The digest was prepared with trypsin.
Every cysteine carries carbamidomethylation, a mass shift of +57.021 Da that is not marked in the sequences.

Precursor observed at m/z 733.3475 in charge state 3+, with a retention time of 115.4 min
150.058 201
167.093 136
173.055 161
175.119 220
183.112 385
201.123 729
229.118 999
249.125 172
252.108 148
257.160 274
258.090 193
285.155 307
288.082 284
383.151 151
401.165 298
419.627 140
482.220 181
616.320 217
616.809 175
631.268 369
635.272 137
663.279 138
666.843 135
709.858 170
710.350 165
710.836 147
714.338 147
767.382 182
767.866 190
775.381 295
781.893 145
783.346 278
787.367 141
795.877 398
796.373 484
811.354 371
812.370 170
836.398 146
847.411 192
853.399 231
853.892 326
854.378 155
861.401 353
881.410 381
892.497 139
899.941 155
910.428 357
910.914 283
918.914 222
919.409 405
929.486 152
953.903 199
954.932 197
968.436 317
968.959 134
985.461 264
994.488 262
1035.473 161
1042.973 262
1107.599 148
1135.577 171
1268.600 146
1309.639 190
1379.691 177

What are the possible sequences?
IDGDSTETANSLLHIHNMVM (firm, 99%)

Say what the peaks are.
150.058: y1, 249.125: y2, 631.268: y5, 881.410: y7, 994.488: y8, 1379.691: y12, 985.461: y18++, 1042.973: y19++, 229.118: b2, 401.165: b4, 847.411: y15-NH3++, 383.151: b4-H2O, 775.381: b15-H2O++, 201.123: a2, 288.082: int DGD, 482.220: int HNMV

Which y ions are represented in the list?
y1, y2, y5, y7, y8, y12, y18 and y19.

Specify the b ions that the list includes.
b2 and b4.

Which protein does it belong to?
Uncharacterized protein (AN1_LOCUS24596, A0A5S9YAR6), residues 48 to 67 (other genes whose proteins hold it: 3).

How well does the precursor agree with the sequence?
Computed m/z 733.3454, giving +2.9 ppm error.